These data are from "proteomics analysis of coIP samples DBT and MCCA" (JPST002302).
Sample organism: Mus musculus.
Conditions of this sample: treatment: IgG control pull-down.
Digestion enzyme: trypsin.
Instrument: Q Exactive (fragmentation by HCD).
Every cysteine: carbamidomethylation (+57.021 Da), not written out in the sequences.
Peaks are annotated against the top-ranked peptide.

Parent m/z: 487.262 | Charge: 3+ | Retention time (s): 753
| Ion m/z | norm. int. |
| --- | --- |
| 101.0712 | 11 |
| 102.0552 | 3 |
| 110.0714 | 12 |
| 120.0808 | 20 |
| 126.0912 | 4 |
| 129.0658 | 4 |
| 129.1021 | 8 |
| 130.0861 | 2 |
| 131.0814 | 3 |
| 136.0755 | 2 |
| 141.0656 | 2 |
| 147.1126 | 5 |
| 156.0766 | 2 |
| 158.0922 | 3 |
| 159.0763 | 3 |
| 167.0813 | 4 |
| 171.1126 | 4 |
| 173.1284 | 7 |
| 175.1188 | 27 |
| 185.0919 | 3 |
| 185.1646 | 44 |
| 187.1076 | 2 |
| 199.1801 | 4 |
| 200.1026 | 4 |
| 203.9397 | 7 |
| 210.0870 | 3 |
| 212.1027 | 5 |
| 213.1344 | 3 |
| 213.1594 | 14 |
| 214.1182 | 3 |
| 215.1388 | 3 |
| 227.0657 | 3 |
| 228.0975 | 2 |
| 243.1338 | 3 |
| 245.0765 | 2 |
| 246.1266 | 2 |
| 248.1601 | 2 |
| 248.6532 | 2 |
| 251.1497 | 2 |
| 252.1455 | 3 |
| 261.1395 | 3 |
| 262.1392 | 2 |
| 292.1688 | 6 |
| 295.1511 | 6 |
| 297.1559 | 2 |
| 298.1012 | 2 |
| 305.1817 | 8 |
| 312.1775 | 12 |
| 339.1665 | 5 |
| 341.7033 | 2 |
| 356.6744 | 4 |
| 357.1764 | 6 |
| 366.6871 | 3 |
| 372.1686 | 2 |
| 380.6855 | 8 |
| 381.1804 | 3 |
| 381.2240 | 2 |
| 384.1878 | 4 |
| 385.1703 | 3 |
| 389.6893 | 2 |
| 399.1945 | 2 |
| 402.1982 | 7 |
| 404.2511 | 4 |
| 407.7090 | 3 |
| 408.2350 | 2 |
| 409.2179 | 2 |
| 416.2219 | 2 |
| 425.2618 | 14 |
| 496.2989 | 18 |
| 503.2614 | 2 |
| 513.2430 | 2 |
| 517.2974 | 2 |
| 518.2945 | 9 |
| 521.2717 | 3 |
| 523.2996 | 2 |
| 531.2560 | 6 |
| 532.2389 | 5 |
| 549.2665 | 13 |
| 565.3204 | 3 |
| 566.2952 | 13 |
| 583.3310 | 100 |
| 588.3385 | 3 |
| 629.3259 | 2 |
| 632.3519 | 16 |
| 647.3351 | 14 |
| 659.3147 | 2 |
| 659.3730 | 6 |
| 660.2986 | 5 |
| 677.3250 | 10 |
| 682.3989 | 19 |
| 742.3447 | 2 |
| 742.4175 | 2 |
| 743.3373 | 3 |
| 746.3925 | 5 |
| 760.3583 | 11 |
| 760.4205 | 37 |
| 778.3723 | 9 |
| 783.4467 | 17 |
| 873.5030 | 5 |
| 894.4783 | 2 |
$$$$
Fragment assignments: 175.1188 y1 | 312.1775 y2 | 425.2618 y3 | 213.1344 y3^2 | 496.2989 y4 | 248.6532 y4^2 | 583.3310 y5 | 292.1688 y5^2 | 682.3989 y6 | 341.7033 y6^2 | 783.4467 y7 | 171.1126 b1 | 402.1982 b4 | 549.2665 b5 | 677.3250 b6 | 339.1665 b6^2 | 778.3723 b7 | 389.6893 b7^2 | 158.0922 y1-NH3 | 295.1511 y2-NH3 | 408.2350 y3-NH3 | 565.3204 y5-H2O | 894.4783 y8-NH3 | 521.2717 y9-NH3^2 | 297.1559 b3-H2O | 384.1878 b4-H2O | 385.1703 b4-NH3 | 531.2560 b5-H2O | 532.2389 b5-NH3 | 659.3147 b6-H2O | 660.2986 b6-NH3 | 760.3583 b7-H2O | 380.6855 b7-H2O^2 | 381.1804 b7-NH3^2 | 131.0814 internal-SA-CO | 141.0656 internal-SA-H2O | 159.0763 internal-SA | 187.1076 internal-VS | 251.1497 internal-LH | 409.2179 internal-SALH | 101.0712 imm. Q | 110.0714 imm. H | 120.0808 imm. F
Shortlist:
1. [Acetyl]-KGSSFQTVSALHR	99%
Modifications: acetylation on the N-terminus | Chemical formula: C63H102N20O20 | Share of listed intensity explained: 55% | Precursor neutral mass: 1458.764 Da